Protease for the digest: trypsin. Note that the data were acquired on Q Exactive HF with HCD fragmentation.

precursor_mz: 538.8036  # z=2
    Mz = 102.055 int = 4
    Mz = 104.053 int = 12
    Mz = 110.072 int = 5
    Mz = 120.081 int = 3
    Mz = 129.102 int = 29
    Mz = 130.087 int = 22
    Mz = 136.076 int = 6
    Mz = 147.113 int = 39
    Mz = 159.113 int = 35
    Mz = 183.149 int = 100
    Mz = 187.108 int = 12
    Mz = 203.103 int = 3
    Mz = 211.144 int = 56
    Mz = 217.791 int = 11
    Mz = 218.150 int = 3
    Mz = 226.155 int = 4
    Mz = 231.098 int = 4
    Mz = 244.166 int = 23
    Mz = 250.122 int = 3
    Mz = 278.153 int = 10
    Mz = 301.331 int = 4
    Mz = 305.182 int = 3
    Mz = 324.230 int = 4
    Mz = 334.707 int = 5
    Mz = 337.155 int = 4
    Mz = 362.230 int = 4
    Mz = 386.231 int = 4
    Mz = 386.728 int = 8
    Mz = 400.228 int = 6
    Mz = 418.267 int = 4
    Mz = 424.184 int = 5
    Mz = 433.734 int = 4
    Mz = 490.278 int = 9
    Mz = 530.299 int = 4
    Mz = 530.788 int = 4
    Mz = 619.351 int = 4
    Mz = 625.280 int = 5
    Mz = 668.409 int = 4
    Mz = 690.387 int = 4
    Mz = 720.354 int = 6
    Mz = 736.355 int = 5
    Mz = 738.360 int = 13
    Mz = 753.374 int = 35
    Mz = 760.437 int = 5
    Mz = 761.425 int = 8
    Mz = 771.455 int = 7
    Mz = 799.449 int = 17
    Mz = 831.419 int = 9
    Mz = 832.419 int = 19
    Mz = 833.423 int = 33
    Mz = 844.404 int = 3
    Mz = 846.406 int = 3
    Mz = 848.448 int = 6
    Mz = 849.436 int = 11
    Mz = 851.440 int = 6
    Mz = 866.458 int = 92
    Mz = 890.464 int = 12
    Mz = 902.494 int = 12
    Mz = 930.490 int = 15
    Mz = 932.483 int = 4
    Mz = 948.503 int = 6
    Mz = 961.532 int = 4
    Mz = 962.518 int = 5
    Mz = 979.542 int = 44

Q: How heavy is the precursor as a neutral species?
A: 1075.593 Da, found by subtracting 1.00728 from the m/z and multiplying the difference by 2.

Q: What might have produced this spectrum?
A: {"PLISRTMMK": "99%"}

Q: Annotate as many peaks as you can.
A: y1 (147.113); y2 (278.153); y6 (753.374); y7 (866.458); y7²⁺ (433.734); y8 (979.542); y8²⁺ (490.278); b2 (211.144); b3 (324.230); b6 (668.409); b6²⁺ (334.707); b7 (799.449); b7²⁺ (400.228); b8 (930.490); y1-H2O (129.102); y1-NH3 (130.087); y6-NH3 (736.355); y7-H2O (848.448); y7-NH3 (849.436); y8-H2O (961.532); y8-NH3 (962.518); a2 (183.149); a7 (771.455); a8 (902.494); M immonium (104.053)

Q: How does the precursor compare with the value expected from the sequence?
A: The calculated m/z is 538.8014, so the error is +4.1 ppm.